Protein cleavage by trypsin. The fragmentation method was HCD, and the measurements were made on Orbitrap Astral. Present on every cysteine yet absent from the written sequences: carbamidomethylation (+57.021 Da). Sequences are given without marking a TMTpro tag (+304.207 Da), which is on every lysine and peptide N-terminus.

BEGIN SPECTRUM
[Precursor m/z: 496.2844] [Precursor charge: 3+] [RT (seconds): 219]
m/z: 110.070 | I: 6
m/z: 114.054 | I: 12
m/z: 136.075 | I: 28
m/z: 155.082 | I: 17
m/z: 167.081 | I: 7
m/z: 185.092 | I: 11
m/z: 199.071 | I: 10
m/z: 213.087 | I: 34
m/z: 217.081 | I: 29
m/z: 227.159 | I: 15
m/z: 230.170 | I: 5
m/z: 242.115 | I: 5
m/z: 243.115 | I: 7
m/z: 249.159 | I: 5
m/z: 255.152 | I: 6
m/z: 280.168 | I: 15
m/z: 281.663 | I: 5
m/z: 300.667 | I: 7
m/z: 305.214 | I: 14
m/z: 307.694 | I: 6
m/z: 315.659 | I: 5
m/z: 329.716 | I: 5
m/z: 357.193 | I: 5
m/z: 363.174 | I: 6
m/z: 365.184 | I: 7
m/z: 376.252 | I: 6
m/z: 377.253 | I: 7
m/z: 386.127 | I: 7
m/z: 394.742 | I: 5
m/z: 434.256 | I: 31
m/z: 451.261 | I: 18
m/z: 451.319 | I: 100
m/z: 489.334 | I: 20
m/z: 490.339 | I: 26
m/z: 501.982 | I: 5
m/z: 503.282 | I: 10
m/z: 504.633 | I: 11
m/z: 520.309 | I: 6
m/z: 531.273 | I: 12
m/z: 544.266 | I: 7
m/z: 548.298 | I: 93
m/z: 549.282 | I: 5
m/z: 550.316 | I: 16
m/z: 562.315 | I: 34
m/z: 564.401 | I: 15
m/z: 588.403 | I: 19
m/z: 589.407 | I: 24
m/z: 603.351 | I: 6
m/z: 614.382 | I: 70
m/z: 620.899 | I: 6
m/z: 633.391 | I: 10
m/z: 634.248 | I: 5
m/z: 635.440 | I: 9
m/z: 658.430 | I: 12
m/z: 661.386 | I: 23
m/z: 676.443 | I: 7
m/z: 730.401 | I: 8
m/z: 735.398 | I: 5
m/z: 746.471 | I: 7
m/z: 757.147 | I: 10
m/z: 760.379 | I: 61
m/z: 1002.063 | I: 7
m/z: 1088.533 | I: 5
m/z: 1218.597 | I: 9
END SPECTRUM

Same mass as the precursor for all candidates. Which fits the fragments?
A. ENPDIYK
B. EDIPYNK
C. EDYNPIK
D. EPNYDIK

Candidate A.

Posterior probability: 99%
Assigned peaks: 136.075 (immonium Y), 185.092 (int. PD-CO), 213.087 (int. PD), 305.214 (intact tag), 307.694 (y(2)(2+)), 434.256 (b(1)), 451.319 (y(1)), 520.309 (a(2)), 531.273 (b(2)-NH3), 548.298 (b(2)), 614.382 (y(2)), 760.379 (b(4))